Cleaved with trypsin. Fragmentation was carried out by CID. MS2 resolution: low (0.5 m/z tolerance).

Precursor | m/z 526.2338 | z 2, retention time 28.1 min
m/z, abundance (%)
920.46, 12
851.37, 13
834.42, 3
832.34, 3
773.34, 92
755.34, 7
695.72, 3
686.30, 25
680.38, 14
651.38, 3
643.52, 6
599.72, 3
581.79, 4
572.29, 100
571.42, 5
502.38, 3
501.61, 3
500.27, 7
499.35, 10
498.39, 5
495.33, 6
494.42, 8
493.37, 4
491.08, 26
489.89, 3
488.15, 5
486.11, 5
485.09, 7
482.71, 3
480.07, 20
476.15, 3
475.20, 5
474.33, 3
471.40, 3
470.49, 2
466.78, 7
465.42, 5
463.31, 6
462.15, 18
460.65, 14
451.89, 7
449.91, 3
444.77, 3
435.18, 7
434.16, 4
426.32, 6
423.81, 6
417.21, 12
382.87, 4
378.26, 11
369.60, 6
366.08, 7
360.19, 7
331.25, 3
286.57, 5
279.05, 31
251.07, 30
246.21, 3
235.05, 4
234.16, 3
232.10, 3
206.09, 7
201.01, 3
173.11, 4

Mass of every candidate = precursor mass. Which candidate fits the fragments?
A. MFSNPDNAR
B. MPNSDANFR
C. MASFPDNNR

The answer is MFSNPDNAR, option A. The number of matched b and y ions is 12 for A, 2 for B and 2 for C.

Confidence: near certain, 99%
Ions assigned:
- 246.21: y(2)
- 251.07: a(2)
- 279.05: b(2)
- 360.19: y(3)
- 366.08: b(3)
- 378.26: y(7)-H2O++
- 460.65: y(8)++
- 462.15: b(4)-H2O
- 463.31: b(4)-H2O isotope
- 475.20: y(4)
- 480.07: b(4)
- 572.29: y(5)
- 686.30: y(6)
- 755.34: y(7)-H2O
- 773.34: y(7)
- 920.46: y(8)